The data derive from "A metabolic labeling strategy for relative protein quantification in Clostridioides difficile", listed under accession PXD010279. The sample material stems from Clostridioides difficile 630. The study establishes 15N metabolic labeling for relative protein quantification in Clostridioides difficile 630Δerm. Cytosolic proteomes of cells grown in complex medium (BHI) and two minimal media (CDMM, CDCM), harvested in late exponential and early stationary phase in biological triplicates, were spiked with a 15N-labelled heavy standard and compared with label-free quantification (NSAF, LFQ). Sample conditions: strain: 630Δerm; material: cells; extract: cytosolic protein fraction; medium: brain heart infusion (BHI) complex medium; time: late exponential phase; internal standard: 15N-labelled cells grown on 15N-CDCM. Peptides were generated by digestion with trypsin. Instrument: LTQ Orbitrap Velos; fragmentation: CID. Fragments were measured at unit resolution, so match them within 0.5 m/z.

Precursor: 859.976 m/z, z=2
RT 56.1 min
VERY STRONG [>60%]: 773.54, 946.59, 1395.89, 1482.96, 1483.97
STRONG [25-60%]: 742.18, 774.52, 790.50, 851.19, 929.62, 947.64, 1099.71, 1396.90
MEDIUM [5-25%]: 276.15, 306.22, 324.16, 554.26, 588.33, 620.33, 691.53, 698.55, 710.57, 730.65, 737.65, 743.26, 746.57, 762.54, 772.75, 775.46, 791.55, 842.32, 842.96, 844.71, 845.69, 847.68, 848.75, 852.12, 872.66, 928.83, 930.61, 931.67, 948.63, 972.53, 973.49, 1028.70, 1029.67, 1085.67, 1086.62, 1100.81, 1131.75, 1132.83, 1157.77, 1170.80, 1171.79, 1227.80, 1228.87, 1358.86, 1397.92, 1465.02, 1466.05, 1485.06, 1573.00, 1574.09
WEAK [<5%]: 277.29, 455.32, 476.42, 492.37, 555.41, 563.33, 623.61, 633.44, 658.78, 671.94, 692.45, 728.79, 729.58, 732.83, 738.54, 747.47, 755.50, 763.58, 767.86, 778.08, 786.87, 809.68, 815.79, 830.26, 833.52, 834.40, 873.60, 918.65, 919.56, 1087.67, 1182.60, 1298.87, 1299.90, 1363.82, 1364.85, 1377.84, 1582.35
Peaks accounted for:
- 306.22: b3-H2O
- 324.16: b3
- 476.42: y4
- 492.37: b5
- 563.33: y5
- 620.33: b7
- 691.53: b8
- 692.45: b8 isotope
- 698.55: y15++
- 742.18: y16++
- 755.50: y7-H2O
- 762.54: a9
- 773.54: y7
- 774.52: y7 isotope
- 790.50: b9
- 847.68: b10
- 851.19: p-H2O++
- 872.66: y8
- 873.60: y8 isotope
- 918.65: a11
- 929.62: y9
- 930.61: y9 isotope
- 946.59: b11
- 947.64: b11 isotope
- 1028.70: y10
- 1029.67: y10 isotope
- 1099.71: y11
- 1100.81: y11 isotope
- 1170.80: y12
- 1171.79: y12 isotope
- 1227.80: y13
- 1228.87: y13 isotope
- 1298.87: y14
- 1358.86: b15
- 1377.84: y15-H2O
- 1395.89: y15
- 1396.90: y15 isotope
- 1482.96: y16
- 1483.97: y16 isotope
- 1573.00: b17
- 1574.09: b17 isotope
Assignment: HVSPAGAAVGVPLSDTLK - 0.99
Monoisotopic mass: 1717.9363 Da; Matched intensity: 70%; Backbone bonds with an ion: 14 of 17; Protein match: 5-aminoimidazole-4-carboxamide ribonucleotide transformylase (CD630_08410, Q18A34); Residues: 68-85; Species: Clostridioides difficile; Neutral mass: 1717.937 Da; Residues whose order the peaks leave open: H1-V2, P12-L13, T16-L17